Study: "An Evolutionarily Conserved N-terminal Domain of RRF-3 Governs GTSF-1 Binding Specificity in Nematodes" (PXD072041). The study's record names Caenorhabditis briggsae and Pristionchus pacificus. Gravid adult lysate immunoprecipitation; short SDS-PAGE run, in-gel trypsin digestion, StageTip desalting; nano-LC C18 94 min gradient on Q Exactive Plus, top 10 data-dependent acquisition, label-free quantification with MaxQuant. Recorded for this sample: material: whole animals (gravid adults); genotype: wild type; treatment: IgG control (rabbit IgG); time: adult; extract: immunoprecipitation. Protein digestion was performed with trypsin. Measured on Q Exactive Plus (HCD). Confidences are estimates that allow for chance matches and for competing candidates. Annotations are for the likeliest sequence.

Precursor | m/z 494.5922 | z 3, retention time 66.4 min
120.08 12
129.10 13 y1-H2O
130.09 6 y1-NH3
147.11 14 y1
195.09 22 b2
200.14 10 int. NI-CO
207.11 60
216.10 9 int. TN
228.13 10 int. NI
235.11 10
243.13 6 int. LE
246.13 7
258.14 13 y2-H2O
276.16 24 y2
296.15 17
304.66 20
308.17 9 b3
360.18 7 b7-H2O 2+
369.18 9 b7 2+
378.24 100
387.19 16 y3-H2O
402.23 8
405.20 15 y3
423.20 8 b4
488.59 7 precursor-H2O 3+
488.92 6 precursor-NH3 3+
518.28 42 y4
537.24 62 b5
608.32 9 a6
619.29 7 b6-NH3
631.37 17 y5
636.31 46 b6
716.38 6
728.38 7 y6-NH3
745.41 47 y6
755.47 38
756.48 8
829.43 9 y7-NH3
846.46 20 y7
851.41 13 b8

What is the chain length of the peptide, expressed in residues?
The peptide has 13 residues.

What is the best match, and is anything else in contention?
{"GHIDNVTNILEEK": 0.99}